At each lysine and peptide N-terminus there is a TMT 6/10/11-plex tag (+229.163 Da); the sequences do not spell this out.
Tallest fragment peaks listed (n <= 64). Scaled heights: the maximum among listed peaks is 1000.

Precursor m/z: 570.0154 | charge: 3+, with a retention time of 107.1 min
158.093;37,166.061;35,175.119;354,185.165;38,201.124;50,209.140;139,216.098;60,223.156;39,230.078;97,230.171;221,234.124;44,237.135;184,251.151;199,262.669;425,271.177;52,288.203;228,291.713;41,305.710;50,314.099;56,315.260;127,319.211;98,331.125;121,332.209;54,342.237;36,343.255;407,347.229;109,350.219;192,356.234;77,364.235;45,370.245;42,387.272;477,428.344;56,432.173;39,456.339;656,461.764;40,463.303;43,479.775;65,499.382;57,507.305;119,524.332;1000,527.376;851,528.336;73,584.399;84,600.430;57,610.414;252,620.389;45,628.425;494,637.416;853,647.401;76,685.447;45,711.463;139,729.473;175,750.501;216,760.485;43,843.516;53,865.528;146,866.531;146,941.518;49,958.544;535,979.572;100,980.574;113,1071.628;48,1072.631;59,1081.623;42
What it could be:
  LLATTNDILHVIR 0.99
Bonds covered: 12 of 12
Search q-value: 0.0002
Neutral mass: 1707.024 Da
Residues the ladder does not order: none
What each peak is: 158.093 (y1-NH3) | 175.119 (y1) | 209.140 (internal-HV-CO) | 216.098 (internal-TN) | 223.156 (internal-LH-CO) | 230.078 (internal-ND) | 230.171 (tag ion) | 237.135 (internal-HV) | 251.151 (internal-LH) | 262.669 (y4^2+) | 271.177 (y2-NH3) | 288.203 (y2) | 315.260 (a1) | 319.211 (y5^2+) | 331.125 (internal-TND) | 343.255 (b1) | 350.219 (internal-LHV) | 364.235 (internal-ILH) | 370.245 (y3-NH3) | 387.272 (y3) | 428.344 (a2) | 432.173 (internal-TTND) | 456.339 (b2) | 463.303 (internal-ILHV) | 499.382 (a3) | 507.305 (y4-NH3) | 524.332 (y4) | 527.376 (b3) | 600.430 (a4) | 610.414 (b4-H2O) | 620.389 (y5-NH3) | 628.425 (b4) | 637.416 (y5) | 711.463 (b5-H2O) | 729.473 (b5) | 750.501 (y6) | 843.516 (b6) | 865.528 (y7) | 866.531 (y7 isotope) | 941.518 (b7-NH3) | 958.544 (b7) | 979.572 (y8) | 980.574 (y8 isotope) | 1071.628 (b8) | 1072.631 (b8 isotope)

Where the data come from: Taxonomy: Drosophila melanogaster. Recorded for this sample: run type: fraction series; strain: w1118; material: thorax (skeletal muscle), male; mixed conditions: age 1 week and 8 weeks; fraction: 11. Protease: trypsin. Data were collected with HCD fragmentation on Orbitrap Fusion.